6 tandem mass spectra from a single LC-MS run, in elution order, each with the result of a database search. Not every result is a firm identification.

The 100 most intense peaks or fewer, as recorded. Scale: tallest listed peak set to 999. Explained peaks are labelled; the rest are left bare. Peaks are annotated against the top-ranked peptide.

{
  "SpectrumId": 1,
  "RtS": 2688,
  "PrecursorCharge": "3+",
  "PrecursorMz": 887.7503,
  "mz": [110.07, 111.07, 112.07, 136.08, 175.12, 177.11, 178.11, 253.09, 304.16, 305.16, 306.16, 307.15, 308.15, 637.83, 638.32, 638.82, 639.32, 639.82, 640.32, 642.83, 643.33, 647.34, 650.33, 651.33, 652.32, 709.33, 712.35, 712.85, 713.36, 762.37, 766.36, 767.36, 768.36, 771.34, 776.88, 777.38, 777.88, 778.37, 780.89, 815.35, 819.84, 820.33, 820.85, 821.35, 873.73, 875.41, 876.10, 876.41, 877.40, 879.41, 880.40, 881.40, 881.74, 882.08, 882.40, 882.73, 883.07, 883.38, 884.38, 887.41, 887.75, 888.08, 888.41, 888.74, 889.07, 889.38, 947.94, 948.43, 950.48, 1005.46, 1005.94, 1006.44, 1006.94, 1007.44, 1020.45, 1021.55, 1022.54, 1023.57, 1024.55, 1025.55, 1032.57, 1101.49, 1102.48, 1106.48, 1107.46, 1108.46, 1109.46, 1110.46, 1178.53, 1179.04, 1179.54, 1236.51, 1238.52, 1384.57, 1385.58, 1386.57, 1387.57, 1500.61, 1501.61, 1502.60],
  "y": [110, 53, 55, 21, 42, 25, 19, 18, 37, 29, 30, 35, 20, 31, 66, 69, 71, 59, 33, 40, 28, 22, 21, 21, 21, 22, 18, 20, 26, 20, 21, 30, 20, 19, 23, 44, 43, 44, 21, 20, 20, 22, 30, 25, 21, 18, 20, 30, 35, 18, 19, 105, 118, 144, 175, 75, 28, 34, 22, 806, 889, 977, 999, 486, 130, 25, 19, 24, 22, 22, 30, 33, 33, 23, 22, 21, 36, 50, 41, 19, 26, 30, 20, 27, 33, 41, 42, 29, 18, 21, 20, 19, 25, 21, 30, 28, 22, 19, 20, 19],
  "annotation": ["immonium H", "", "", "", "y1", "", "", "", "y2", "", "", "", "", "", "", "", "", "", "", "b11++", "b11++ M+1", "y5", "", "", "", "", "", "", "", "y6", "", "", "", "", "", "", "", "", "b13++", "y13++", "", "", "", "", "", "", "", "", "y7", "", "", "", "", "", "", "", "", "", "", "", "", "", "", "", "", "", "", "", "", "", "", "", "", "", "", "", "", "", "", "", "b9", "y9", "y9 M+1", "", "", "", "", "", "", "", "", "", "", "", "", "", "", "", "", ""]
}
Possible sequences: {"RIW[Oxidation]FGIATAHDFESHDDITEER": "35%", "something unlisted": "65%"}

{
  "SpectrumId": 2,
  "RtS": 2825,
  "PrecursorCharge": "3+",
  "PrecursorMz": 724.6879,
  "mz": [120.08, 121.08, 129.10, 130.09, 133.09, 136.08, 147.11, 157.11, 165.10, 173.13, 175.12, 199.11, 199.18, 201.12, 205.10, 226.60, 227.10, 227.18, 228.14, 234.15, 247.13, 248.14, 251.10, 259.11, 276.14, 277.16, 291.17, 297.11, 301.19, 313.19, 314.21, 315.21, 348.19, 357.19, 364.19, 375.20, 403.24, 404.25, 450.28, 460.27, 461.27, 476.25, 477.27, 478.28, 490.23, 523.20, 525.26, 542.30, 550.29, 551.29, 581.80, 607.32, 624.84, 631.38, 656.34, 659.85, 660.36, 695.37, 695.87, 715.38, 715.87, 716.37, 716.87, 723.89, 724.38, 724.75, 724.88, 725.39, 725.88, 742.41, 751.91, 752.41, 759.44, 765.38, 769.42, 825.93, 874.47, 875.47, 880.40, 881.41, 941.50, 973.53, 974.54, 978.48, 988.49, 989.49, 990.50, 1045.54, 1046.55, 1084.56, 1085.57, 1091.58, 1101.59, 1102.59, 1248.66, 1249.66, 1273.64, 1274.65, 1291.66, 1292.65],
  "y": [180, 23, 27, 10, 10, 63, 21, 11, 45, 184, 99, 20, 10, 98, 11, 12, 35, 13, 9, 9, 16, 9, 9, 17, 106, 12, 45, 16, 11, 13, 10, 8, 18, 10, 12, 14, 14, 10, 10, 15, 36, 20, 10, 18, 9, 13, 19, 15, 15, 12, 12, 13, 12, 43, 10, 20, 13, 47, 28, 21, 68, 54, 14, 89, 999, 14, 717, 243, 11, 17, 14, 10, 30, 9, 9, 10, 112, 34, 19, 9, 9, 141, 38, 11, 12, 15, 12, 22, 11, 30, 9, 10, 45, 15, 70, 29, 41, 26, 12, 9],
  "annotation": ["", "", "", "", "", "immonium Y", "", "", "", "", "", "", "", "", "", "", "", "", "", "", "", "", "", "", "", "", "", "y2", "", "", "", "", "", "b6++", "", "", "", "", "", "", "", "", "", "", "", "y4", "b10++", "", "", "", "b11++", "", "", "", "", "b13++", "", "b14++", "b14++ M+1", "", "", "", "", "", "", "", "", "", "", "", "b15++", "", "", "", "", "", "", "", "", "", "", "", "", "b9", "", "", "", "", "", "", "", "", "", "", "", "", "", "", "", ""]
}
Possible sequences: {"LVAYHEAGHALVGALM[Oxidation]PEYD": "60%", "something unlisted": "40%"}

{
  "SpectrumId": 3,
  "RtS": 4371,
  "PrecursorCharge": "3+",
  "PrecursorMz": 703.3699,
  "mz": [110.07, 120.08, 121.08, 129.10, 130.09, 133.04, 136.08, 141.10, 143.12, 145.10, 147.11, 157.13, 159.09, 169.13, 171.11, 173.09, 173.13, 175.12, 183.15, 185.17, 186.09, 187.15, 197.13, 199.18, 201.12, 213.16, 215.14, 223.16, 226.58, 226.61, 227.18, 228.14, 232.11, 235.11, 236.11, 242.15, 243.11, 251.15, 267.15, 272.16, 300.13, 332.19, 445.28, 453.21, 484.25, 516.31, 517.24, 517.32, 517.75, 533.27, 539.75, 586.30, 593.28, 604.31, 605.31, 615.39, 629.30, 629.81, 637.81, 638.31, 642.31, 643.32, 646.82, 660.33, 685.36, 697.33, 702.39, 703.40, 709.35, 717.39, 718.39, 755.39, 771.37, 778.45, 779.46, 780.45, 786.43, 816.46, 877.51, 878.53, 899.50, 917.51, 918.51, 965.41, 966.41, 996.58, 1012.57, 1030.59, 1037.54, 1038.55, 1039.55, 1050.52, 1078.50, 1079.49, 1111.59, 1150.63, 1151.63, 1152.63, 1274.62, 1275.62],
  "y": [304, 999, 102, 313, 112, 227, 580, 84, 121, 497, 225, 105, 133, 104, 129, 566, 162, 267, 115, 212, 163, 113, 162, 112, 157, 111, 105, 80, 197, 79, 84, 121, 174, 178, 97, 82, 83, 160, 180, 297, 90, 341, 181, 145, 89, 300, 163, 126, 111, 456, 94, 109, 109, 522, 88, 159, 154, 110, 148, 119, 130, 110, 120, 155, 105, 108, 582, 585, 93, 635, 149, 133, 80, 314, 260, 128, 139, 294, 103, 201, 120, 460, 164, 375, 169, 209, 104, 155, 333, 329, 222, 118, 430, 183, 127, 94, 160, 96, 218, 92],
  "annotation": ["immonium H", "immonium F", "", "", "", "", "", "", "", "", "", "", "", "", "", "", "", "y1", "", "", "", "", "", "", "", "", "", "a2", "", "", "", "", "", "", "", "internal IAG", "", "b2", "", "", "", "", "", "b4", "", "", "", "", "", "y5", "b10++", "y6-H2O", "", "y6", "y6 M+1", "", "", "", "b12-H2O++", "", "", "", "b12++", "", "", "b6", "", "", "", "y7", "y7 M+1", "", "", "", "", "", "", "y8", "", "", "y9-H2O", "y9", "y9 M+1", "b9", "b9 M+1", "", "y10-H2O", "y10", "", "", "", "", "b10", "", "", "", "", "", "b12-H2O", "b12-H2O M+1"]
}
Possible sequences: {"HLSDPFGN[Ammonia-loss]NLLTVIAGTAER": "35%", "HLSDPFGNN[Ammonia-loss]LLTVIAGTAER": "35%", "something unlisted": "30%"}
The site of the modification is ambiguous.

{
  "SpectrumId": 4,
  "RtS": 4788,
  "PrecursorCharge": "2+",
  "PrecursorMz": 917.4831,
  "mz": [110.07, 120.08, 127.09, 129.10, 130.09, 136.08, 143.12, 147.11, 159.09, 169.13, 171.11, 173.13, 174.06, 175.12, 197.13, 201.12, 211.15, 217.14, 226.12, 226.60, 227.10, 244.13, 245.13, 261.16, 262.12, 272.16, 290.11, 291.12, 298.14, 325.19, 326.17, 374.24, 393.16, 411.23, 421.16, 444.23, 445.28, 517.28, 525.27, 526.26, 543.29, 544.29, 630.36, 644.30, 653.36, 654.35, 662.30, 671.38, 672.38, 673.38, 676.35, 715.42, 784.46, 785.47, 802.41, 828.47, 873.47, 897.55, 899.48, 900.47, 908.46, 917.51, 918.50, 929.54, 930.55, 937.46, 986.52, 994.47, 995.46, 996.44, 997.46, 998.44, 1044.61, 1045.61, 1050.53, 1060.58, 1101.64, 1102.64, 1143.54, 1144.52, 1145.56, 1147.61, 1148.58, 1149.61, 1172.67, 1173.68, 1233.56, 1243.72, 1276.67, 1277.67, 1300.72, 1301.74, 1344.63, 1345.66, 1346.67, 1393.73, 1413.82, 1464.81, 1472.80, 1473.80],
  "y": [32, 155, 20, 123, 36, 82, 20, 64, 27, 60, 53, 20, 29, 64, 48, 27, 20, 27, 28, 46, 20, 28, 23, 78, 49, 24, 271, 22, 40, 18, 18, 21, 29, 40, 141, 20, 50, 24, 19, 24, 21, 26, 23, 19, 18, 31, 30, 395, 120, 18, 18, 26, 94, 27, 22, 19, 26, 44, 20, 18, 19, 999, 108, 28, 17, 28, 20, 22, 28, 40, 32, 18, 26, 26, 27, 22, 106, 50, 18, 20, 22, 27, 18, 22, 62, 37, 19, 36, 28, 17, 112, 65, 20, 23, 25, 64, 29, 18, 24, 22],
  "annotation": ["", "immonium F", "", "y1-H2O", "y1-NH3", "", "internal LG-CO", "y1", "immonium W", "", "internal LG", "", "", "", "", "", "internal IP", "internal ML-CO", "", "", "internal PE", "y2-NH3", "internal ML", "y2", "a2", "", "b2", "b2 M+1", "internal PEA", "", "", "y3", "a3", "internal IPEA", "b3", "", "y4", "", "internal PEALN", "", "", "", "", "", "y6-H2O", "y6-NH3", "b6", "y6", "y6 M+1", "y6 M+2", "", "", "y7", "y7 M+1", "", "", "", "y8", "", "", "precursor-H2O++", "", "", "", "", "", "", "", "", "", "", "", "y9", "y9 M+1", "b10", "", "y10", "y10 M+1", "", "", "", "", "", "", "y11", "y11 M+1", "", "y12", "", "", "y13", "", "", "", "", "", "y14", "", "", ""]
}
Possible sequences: {"W[Dioxidation]AMLGAAGFIIPEALNK": "85%", "something unlisted": "15%"}
Modifications: dioxidation on W1
Stretches of unproven order: W1-A2, P12-E13

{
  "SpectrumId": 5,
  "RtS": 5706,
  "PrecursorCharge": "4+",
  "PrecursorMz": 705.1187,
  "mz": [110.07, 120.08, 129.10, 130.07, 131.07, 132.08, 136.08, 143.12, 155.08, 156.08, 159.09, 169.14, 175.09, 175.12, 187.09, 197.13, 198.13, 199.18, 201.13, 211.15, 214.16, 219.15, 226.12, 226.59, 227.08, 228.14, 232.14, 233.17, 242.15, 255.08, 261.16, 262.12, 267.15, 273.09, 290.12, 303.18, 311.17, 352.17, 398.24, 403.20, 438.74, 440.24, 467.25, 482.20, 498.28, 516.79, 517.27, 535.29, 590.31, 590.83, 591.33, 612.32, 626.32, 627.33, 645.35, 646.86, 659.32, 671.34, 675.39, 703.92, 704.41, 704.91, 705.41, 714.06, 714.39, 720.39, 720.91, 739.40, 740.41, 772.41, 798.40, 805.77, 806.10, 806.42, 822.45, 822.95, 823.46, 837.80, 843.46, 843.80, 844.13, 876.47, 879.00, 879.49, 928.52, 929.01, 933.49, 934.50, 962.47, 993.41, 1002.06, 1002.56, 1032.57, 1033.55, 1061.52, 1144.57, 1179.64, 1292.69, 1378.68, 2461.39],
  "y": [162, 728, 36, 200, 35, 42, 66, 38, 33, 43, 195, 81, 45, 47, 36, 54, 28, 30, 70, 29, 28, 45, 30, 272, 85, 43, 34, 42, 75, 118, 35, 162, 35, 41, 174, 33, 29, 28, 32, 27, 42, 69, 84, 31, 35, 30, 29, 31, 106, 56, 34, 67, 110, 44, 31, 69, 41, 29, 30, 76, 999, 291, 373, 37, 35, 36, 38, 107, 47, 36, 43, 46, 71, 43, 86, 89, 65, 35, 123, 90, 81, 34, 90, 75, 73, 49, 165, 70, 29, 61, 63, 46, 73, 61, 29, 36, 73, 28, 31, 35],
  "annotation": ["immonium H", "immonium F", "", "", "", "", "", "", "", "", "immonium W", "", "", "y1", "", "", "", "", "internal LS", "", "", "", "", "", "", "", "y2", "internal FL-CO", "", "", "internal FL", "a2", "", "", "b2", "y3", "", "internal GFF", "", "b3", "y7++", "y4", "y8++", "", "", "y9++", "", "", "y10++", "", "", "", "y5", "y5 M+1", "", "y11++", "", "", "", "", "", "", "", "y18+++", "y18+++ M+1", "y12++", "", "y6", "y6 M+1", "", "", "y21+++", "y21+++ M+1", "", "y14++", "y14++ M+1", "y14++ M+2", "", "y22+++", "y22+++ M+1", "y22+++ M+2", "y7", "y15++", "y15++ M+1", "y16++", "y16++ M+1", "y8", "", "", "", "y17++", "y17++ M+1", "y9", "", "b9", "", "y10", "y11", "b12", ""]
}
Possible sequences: {"SW[Oxidation]LSTSHFVLGFFLFVGHLWHAGR": "75%", "something unlisted": "25%"}

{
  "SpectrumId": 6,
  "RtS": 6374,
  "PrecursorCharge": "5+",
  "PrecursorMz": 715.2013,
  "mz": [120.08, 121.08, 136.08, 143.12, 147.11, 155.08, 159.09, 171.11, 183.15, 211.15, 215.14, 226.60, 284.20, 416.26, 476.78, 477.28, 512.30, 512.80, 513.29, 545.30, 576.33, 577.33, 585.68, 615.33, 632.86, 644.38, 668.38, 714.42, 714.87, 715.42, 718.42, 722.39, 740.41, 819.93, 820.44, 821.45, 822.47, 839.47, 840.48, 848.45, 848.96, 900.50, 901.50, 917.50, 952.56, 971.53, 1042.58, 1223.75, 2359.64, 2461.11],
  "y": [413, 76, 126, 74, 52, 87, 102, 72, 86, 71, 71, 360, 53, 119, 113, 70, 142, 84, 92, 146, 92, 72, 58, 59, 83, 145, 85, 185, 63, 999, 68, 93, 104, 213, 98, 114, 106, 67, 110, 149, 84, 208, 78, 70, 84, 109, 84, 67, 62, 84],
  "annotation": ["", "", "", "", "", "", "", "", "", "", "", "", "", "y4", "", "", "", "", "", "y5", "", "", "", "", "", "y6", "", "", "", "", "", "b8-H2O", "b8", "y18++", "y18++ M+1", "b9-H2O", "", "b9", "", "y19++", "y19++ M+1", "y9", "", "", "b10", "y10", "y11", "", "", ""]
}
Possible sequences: {"NPLVSAASVIAAGLAVGLASIGPGVGQGTAAGQAVEGIAR selected as M+1": "90%"}
Modifications: none
Stretches of unproven order: N1-S8, A11-I21, P23-T29, G32-A34, G37-R40

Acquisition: Biological source: Arabidopsis thaliana. Conditions of this sample: strain: Col-0; genotype: wild type; treatment: 15N metabolic labelling. Proteolytic enzyme: trypsin. Instrument and fragmentation method: Orbitrap Exploris 240, HCD.